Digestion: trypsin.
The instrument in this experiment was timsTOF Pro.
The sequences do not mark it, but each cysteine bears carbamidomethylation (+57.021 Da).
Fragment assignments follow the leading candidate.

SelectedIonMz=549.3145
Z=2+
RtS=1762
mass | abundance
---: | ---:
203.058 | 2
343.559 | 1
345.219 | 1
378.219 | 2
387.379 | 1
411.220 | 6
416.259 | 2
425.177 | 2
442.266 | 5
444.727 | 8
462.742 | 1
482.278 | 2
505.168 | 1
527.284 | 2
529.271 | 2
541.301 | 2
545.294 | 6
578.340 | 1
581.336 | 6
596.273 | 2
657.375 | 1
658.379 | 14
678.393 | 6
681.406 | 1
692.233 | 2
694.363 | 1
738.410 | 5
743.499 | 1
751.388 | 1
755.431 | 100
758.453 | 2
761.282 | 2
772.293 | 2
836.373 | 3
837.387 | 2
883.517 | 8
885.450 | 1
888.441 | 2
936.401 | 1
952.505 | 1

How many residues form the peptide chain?
It contains 10 residues.

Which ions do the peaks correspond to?
- y3 +VAR, 345.219
- y4 +A, 416.259
- y5 +E, 545.294
- y6 +L, 658.379
- y7 +P, 755.431
- y7++, 378.219
- y8 +K, 883.517
- y8++, 442.266
- y5-H2O, 527.284
- y7-NH3, 738.410
- internal PLEA, 411.220

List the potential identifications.
DVKPLEAVAR (confident)

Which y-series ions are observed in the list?
y3, y4, y5, y6, y7 and y8.

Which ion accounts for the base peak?
The ion y7 accounts for m/z 755.431: the last 7 residues (PLEAVAR), charge 1+.

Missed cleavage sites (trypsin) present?
Zero.